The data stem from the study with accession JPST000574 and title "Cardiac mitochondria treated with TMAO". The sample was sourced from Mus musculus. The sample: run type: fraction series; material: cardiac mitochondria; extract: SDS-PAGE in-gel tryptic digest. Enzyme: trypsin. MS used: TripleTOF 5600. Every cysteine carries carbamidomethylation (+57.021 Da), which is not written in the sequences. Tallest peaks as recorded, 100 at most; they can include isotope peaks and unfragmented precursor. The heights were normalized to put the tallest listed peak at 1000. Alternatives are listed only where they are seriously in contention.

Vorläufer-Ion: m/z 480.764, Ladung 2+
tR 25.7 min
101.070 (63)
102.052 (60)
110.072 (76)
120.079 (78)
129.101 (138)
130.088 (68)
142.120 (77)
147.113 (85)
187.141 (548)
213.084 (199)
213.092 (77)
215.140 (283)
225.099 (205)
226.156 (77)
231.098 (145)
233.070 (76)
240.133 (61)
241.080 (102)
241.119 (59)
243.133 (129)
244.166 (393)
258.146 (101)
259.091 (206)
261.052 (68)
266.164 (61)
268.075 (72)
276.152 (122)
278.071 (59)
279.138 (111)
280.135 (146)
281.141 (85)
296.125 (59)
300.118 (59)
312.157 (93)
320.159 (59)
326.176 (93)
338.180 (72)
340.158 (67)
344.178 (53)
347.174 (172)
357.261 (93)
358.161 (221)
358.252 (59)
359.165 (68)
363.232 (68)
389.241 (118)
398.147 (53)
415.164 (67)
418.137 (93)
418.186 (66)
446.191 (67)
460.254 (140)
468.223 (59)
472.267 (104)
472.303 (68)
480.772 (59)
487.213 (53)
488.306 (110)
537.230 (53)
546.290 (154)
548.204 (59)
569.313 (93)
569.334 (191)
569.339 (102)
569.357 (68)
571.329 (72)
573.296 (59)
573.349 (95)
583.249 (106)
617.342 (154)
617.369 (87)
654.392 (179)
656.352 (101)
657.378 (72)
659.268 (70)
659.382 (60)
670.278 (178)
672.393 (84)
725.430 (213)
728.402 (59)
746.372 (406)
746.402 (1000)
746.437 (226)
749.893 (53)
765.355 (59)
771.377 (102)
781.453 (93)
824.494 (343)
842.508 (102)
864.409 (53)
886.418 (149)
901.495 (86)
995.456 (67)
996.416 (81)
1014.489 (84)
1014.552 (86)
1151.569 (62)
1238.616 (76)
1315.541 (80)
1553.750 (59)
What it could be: {"TIEEVIEK": "98%"}
PTMs: none; Monoisotopic mass: 959.5175 Da; Bonds covered: 6 of 7; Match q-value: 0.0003; Measured neutral mass: 959.513 Da; Stretches of unproven order: T1-I2
Peak labels:
147.113	y1
276.152	y2
389.241	y3
488.306	y4
617.342	y5
746.402	y6
215.140	b2
344.178	b3
129.101	y1-H2O
130.088	y1-NH3
258.146	y2-H2O
728.402	y6-H2O
326.176	b3-H2O
187.141	a2
472.267	prec-NH3^2+
480.772	prec^2+
358.161	internal-EEV
102.052	immonium E
359.165	internal-EEV 13C